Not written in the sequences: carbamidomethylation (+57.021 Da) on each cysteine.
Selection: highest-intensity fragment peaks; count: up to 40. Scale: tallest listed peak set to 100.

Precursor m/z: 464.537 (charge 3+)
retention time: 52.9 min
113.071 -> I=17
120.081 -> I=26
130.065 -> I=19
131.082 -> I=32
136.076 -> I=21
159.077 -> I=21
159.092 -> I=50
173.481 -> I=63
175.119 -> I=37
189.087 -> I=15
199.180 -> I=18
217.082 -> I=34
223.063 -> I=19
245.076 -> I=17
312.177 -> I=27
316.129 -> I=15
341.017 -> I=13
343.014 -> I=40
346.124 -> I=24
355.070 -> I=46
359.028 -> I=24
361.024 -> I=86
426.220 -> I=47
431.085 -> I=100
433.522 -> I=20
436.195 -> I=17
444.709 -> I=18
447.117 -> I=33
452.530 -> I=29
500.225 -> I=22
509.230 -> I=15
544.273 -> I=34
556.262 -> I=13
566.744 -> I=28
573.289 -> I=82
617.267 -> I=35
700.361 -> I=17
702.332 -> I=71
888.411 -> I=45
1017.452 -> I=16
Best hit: GTTDEWEFNHR - 0.99
PTMs: none
Monoisotopic mass: 1390.5902 Da
Bond coverage: 9 of 10
Protein: Carbamoyl phosphate synthase arginine-specific small chain (CHLRE_06g308500v5, A8IMN5)
Location: 250-260
Protein's organism: Chlamydomonas reinhardtii
Observed mass: 1390.589 Da
Residues whose order the peaks leave open: G1-T2
Annotation:
573.289: y4
702.332: y5
159.092: immonium W
426.220: y3
888.411: y6
175.119: y1
617.267: y9²⁺
217.082: int. TD
131.082: a2
566.744: y8²⁺
312.177: y2
120.081: immonium F
346.124: int. TDE
500.225: y7-H2O²⁺
159.077: b2
444.709: y6²⁺
436.195: y6-NH3²⁺
245.076: int. DE
1017.452: y7
509.230: y7²⁺
316.129: int. EW
189.087: int. TD-CO
556.262: y4-NH3

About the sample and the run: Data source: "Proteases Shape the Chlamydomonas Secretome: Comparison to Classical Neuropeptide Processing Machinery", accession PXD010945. The sample analysed here came from Chlamydomonas reinhardtii. Conditions of this sample: material: soluble secretome of mating gametes; extract: SDS-PAGE gel slice, tryptic digest. Peptides were produced with trypsin as the protease. Instrument: Orbitrap Fusion (fragmentation by HCD).